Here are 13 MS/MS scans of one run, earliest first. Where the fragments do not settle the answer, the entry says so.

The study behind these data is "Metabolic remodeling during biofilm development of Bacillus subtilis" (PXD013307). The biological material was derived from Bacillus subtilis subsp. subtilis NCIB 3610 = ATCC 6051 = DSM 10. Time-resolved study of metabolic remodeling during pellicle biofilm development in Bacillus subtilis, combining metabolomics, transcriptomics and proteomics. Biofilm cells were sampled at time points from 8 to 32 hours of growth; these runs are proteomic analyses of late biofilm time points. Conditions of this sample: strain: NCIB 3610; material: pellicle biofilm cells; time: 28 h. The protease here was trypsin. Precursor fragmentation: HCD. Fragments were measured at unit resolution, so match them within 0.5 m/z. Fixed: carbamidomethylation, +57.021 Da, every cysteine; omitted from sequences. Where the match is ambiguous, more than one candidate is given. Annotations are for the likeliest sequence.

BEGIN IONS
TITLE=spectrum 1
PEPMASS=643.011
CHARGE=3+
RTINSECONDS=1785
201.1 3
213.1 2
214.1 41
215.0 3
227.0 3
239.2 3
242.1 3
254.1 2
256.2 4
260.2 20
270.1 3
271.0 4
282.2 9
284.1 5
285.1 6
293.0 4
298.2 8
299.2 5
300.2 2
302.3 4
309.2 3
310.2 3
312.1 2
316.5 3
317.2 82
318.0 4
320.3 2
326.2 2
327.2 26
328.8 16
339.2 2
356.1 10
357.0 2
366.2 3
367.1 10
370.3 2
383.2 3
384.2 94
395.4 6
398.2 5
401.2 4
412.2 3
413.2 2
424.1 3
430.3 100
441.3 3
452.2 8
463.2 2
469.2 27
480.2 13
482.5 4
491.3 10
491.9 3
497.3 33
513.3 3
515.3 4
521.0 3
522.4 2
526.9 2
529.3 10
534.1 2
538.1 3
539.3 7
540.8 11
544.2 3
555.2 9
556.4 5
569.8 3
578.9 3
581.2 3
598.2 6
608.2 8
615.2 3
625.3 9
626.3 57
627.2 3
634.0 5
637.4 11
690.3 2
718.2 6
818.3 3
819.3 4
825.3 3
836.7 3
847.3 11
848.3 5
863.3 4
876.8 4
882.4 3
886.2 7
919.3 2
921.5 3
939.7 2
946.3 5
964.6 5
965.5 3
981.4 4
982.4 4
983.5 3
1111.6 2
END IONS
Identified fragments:
256.2  b2
328.8  y5++
370.3  b4
384.2  y3-NH3
401.2  y3
441.3  b5
491.3  y8++
540.8  y9++
555.2  b6
637.4  precursor-H2O+++
847.3  b8
848.3  b8 isotope
Best match: RVGGANYQ(deam)VPVEVRPER
Conf.: 0.90
Could also be: RVGGAN(deam)YQVPVEVRPER (confidence 0.05)
Positional isomers that this scan does not fully resolve.
Modifications: deamidation on Q8; Chemical formula: C83H135N27O26; Residues whose order the peaks leave open: R1-V2, Y7-Q8, P10-E12, V13-R14, P15-R17

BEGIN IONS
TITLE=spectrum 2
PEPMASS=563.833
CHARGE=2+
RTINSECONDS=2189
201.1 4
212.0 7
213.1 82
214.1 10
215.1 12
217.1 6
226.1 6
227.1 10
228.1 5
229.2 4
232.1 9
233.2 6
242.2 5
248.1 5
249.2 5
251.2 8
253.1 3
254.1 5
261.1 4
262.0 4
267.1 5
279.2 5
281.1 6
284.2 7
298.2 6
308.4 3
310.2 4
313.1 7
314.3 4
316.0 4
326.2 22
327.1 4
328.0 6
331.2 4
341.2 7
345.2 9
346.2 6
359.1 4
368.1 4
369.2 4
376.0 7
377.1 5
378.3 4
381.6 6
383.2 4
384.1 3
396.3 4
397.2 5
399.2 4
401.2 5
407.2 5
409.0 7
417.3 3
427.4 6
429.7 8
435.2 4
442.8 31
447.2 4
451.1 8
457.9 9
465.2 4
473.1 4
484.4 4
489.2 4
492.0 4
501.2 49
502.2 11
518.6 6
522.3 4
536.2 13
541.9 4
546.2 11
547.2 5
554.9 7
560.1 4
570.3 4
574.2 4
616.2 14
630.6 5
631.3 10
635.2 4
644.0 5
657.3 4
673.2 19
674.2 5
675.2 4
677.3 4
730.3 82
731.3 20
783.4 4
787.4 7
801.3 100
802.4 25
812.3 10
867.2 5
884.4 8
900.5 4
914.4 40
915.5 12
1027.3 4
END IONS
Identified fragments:
213.1  b2
215.1  y2-NH3
232.1  y2
298.2  a3
326.2  b3
345.2  y3
369.2  a4
397.2  b4
457.9  y10++
501.2  y5
502.2  y5 isotope
616.2  y6
673.2  y7
674.2  y7 isotope
730.3  y8
731.3  y8 isotope
801.3  y9
802.4  y9 isotope
914.4  y10
915.5  y10 isotope
Best match: VLIAGGN(deam)GVIGR
Conf.: 0.98
Modifications: deamidation on N7; Chemical formula: C49H87N15O15; Residues whose order the peaks leave open: V1-L2, G8-V9, G11-R12

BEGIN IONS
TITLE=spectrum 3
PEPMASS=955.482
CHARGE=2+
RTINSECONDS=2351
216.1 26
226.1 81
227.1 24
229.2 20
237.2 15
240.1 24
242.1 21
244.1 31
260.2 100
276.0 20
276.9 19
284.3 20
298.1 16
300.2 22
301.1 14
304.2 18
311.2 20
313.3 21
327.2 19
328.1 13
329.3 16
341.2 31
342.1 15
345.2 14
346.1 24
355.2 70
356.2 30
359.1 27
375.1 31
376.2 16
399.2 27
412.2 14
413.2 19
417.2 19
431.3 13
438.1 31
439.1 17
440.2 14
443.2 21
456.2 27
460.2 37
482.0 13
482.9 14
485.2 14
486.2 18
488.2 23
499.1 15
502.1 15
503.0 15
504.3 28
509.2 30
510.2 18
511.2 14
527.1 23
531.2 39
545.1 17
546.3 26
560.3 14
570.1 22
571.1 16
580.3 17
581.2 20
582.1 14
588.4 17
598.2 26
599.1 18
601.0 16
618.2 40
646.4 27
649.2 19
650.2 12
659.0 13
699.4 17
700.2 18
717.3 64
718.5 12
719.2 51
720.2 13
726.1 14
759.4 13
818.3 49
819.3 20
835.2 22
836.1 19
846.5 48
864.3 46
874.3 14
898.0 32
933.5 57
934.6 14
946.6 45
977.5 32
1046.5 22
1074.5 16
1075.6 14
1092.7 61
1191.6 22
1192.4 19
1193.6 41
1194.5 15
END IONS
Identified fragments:
242.1  y2-H2O
260.2  y2
375.1  y3
399.2  b3-H2O
417.2  b3
486.2  y4-H2O
504.3  y4
531.2  b4
560.3  a5
588.4  b5
618.2  y5
699.4  b6-H2O
700.2  b6-NH3
717.3  b6
718.5  b6 isotope
719.2  y6
720.2  y6 isotope
818.3  y7
819.3  y7 isotope
846.5  y14++
864.3  b7
933.5  y8
934.6  y8 isotope
946.6  precursor-H2O++
977.5  b8
1046.5  y9
1074.5  b9-H2O
1075.6  b9-H2O isotope
1092.7  b9
1191.6  b10
1192.4  b10 isotope
1193.6  y10
1194.5  y10 isotope
Best match: AFK(but)NGEFIDVTNEDLK
Conf.: 0.90
Modifications: butyrylation on K3; Chemical formula: C86H132N20O29; Residues whose order the peaks leave open: A1-F2, L15-K16

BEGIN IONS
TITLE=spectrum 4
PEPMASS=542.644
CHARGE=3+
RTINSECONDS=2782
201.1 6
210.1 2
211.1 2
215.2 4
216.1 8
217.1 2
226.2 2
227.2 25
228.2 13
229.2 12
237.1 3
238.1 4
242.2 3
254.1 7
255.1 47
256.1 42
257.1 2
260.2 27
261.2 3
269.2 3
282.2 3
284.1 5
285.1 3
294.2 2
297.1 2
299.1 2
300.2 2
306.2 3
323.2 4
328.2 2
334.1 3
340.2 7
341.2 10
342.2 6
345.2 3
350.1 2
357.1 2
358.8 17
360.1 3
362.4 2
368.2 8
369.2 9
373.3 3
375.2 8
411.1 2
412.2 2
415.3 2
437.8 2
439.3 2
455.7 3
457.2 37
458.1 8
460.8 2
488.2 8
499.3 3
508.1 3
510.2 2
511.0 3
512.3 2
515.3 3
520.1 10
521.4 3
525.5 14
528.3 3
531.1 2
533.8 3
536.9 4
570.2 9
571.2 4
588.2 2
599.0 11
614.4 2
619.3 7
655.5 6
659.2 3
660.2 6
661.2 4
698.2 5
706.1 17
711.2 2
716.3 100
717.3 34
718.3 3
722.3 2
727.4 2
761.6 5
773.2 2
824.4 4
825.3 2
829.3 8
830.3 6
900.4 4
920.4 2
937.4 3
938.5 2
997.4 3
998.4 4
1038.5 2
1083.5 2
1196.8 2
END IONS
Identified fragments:
216.1  b2
242.2  y2-H2O
260.2  y2
373.3  y3
460.8  y7++
488.2  y4
525.5  b5-H2O
570.2  b9++
599.0  y9++
655.5  y10++
706.1  y11++
722.3  y6
1196.8  y9
Best match: SQTILYK(but)SFDIIK
Conf.: 0.35

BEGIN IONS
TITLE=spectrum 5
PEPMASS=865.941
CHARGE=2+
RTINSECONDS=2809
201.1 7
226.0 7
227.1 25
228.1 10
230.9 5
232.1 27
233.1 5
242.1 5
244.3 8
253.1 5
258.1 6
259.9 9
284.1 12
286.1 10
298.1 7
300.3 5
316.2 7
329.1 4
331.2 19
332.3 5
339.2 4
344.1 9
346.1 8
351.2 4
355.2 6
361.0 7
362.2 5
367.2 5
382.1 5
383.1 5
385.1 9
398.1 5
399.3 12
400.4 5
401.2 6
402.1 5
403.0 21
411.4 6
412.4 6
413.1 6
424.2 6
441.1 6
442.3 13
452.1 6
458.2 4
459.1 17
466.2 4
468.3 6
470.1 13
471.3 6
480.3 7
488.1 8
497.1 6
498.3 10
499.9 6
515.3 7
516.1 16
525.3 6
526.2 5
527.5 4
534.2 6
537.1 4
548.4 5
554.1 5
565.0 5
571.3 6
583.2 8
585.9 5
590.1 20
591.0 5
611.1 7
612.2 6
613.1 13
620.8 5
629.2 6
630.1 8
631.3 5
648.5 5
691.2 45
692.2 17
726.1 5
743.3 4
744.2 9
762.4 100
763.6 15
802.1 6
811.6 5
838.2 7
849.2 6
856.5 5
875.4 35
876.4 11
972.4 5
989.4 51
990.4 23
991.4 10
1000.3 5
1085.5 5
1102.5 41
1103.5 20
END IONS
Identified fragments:
227.1  b2
232.1  y2
284.1  b3
331.2  y3
399.3  b4
442.3  y4-NH3
459.1  y4
497.1  b5-NH3
590.1  y5
591.0  y5 isotope
629.2  b6
691.2  y6
692.2  y6 isotope
762.4  y7
856.5  b8
875.4  y8
876.4  y8 isotope
989.4  y9
990.4  y9 isotope
1085.5  y10-NH3
1102.5  y10
1103.5  y10 isotope
Best match: ILGDN(deam)DINIATMQVGR
Conf.: 0.90
Modifications: deamidation on N5; Chemical formula: C72H123N21O26S; Residues whose order the peaks leave open: N5-D6, G15-R16

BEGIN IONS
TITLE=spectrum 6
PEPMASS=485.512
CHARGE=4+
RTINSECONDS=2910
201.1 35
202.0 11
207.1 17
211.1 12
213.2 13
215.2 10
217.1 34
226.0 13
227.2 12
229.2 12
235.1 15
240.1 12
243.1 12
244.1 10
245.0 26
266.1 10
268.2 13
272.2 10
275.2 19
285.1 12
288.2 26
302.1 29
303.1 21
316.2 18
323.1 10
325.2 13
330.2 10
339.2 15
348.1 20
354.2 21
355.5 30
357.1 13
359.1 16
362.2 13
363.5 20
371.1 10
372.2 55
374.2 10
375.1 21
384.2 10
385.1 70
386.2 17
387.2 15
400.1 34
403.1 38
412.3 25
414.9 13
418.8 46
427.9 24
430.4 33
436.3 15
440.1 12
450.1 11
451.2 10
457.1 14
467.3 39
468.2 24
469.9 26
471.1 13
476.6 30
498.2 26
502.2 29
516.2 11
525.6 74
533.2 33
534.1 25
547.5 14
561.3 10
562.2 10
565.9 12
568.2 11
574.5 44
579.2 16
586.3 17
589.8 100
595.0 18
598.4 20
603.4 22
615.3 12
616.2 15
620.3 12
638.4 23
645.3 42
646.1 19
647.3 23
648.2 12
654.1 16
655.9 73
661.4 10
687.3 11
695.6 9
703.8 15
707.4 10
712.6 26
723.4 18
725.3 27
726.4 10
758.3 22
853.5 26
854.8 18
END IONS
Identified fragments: none
Best match: unknown

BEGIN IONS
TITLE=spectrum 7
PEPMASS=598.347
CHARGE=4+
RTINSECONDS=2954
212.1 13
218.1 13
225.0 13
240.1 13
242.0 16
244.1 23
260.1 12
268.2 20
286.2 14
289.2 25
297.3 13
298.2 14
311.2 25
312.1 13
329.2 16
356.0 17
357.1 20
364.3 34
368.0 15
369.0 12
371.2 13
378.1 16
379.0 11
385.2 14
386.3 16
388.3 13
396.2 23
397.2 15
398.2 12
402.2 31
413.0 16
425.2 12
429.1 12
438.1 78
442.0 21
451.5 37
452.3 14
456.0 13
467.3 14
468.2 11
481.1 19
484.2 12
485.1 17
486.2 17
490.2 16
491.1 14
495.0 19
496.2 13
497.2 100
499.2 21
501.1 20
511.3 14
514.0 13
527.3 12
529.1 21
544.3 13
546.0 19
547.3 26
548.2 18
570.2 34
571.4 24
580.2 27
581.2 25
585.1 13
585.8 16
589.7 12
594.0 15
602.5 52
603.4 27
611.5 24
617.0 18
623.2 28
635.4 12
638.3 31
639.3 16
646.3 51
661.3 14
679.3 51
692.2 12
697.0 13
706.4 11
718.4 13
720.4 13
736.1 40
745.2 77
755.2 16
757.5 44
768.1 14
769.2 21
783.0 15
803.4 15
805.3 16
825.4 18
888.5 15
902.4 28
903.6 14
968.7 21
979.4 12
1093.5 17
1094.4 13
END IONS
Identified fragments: none
Best match: unidentified

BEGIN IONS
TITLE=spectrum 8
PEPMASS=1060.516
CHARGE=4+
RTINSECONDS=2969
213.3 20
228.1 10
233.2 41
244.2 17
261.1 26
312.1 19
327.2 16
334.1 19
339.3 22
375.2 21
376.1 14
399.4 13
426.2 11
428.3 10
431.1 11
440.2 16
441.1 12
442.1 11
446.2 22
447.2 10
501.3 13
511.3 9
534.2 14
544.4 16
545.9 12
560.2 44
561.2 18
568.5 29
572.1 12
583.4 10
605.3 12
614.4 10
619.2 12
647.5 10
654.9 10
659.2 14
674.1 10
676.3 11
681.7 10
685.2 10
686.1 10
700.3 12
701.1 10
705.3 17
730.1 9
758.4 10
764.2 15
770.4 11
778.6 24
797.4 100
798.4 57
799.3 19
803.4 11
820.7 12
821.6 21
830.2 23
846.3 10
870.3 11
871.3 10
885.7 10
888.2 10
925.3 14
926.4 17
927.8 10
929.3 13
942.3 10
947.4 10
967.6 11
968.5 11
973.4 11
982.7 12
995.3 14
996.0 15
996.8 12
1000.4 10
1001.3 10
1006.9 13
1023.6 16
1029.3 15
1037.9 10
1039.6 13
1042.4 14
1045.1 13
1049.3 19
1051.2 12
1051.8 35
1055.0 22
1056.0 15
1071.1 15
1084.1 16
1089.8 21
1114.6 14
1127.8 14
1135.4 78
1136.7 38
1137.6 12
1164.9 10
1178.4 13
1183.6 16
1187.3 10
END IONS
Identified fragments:
228.1  y2-H2O
233.2  a2
261.1  b2
327.2  y3-H2O
375.2  b3
426.2  y4-H2O
446.2  b4
685.2  b11++
798.4  y7
799.3  y7 isotope
926.4  y8
973.4  b8
1039.6  y9
1071.1  y19++
1127.8  y20++
1136.7  y10
1137.6  y10 isotope
Best match: FLNACTEHMQHWWNEIEKDETEATTPLKPQ(deam)QVVAR selected as M+1
Conf.: 0.65
Could also be: FLNACTEHMQHWWNEIEKDETEATTPLKPQQ(deam)VVAR selected as M+1 (confidence 0.15); FLNACTEHMQHWWNEIEKDETEATTPLKPQQVVAR selected as M+2 (confidence 0.05)
Deamidation and a 13C precursor both add about 1 Da.

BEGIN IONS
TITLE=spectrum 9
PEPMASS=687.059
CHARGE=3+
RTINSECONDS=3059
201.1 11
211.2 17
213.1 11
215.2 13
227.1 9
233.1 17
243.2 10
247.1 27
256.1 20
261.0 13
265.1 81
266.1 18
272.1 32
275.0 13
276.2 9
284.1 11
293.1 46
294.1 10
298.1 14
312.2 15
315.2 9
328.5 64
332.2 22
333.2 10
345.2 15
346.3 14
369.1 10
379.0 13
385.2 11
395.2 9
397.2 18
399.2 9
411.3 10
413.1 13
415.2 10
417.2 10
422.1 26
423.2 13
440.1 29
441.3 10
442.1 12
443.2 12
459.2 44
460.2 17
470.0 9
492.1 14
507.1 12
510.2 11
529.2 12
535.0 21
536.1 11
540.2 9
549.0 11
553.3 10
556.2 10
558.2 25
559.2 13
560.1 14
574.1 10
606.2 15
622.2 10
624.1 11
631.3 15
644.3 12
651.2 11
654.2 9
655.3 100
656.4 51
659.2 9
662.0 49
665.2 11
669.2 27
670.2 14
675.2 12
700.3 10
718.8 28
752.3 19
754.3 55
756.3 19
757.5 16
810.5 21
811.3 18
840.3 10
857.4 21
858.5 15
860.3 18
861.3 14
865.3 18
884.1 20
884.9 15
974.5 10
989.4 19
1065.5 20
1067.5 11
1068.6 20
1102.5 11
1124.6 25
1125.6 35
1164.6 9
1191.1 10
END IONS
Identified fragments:
265.1  a2
275.0  b2-H2O
293.1  b2
328.5  y7++
345.2  y3
385.2  y4-NH3
422.1  b3-H2O
440.1  b3
441.3  b3 isotope
459.2  y5
460.2  y5 isotope
553.3  b4
558.2  y6
655.3  y7
656.4  y7 isotope
662.0  y13++
754.3  y15++
756.3  y8
810.5  y16++
857.4  y9
858.5  y9 isotope
884.1  y17++
1067.5  y11
1124.6  y12
Best match: EYFIAIK(but)GPLTTPVGGGIR
Conf.: 0.35

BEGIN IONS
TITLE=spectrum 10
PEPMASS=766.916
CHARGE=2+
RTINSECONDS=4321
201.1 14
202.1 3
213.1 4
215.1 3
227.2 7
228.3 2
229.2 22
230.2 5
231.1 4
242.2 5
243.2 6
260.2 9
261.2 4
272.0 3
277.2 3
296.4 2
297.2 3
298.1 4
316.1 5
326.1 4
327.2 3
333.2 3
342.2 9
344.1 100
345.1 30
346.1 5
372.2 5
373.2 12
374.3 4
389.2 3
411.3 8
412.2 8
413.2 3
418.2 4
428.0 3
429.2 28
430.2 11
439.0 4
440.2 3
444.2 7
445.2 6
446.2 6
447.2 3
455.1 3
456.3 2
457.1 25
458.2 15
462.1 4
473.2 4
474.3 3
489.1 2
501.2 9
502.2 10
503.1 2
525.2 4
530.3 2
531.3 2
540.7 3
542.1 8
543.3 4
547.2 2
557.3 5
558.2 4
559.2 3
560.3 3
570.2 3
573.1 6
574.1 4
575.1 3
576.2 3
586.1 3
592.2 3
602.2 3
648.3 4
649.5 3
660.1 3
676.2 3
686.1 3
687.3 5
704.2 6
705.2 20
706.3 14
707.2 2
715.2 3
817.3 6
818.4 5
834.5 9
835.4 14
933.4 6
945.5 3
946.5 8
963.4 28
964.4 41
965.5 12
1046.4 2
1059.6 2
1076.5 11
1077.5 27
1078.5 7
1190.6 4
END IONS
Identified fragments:
201.1  a2
229.2  b2
260.2  y2
316.1  a3
326.1  b3-H2O
344.1  b3
373.2  y3
374.3  y3 isotope
429.2  a4
444.2  y4
457.1  b4
501.2  y5
570.2  b5
648.3  y6
834.5  y8
945.5  y9-H2O
946.5  y9-NH3
963.4  y9
1059.6  y10-NH3
1076.5  y10
Best match: LDDLIEEGFGALIK
Conf.: 0.99
Modifications: none; Chemical formula: C70H113N15O23; Termini: one end was not made by the enzyme; Residues whose order the peaks leave open: L1-D2, E7-G8, I13-K14

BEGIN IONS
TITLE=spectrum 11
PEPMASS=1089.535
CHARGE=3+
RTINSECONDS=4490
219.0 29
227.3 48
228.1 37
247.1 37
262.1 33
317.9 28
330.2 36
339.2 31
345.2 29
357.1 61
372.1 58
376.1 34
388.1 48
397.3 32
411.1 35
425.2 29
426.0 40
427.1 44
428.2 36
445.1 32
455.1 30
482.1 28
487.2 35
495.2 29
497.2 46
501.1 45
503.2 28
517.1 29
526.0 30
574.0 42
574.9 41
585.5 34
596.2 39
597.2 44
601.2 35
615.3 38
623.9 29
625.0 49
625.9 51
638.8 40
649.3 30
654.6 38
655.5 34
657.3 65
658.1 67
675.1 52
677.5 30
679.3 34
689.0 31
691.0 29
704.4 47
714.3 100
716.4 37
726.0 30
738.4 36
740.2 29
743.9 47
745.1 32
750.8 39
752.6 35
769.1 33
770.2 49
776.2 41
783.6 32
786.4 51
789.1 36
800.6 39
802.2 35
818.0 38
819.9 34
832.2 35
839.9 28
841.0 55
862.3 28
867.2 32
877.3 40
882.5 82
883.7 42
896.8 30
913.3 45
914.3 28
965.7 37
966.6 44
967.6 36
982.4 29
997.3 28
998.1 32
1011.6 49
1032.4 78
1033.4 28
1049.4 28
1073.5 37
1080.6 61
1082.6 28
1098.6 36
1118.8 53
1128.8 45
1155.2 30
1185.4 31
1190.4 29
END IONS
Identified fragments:
262.1  y2
357.1  b3
455.1  b4-NH3
503.2  y5-NH3
657.3  y6
677.5  y11++
819.9  y14++
882.5  b8
883.7  b8 isotope
997.3  b9
1190.4  y10
Best match: RAEDILALDMEGISLVADYFLICHGNSDK selected as M+1
Conf.: 0.95
Modifications: only the fixed ones; Chemical formula: C142H225N37O47S2; Residues whose order the peaks leave open: R1-E3, D4-L8, M10-L15, V16-D18, F20-C23, H24-S27, D28-K29

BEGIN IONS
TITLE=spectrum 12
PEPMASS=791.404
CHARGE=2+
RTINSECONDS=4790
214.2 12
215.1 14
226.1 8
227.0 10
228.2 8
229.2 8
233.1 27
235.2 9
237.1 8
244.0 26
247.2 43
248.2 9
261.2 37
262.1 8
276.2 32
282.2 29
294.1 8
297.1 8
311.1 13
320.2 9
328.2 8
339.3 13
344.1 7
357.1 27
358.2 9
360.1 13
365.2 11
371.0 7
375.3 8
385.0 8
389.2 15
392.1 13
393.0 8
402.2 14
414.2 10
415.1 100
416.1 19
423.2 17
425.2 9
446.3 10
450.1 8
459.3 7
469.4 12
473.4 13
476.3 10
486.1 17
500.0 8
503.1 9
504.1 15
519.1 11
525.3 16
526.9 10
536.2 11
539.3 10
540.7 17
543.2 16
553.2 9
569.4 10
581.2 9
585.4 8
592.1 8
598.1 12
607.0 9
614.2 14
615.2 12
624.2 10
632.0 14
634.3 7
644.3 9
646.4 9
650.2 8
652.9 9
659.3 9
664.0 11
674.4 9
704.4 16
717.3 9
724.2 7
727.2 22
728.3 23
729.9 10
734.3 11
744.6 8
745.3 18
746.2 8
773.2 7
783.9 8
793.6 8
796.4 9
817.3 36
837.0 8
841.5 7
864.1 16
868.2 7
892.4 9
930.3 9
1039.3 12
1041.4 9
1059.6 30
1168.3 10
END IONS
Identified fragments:
227.0  b2-NH3
244.0  b2
247.2  y2
357.1  b3
358.2  b3 isotope
415.1  y4
416.1  y4 isotope
486.1  b4-H2O
504.1  b4
543.2  y5
614.2  b5-H2O
728.3  b6-NH3
745.3  b6
746.2  b6 isotope
892.4  b7
Best match: ENIFQLFFQPALD
Conf.: 0.99
Modifications: none; Chemical formula: C76H108N16O21; Termini: one end was not made by the enzyme; Residues whose order the peaks leave open: E1-N2, Q5-L6, P10-A11, L12-D13

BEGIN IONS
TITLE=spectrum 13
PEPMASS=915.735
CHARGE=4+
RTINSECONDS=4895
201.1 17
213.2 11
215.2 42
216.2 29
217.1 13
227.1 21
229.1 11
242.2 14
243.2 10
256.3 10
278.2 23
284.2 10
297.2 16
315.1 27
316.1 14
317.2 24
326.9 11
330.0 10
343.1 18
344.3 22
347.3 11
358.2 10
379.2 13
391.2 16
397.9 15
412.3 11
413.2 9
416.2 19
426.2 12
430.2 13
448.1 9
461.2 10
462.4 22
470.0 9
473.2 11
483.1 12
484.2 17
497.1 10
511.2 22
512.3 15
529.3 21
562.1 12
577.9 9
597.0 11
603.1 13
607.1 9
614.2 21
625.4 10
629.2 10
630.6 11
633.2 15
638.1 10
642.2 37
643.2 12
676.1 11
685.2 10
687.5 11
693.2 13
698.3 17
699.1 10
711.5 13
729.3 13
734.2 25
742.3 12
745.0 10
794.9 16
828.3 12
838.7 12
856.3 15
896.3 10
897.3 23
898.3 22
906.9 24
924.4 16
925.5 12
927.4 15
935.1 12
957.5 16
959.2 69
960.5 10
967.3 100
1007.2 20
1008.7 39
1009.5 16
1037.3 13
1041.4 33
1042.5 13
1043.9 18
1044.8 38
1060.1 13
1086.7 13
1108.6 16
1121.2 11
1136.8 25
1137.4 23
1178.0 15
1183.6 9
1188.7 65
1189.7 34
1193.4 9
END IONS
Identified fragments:
215.2  a2
278.2  y2
391.2  y3
462.4  y4
642.2  b12++
924.4  y8
925.5  y8 isotope
967.3  y18++
1008.7  b19-H2O++
1183.6  b11
Best match: ELGMLTRPLGDVIAFLPPLASTAEELSEM(ox)VAIMK selected as M+1
Conf.: 0.80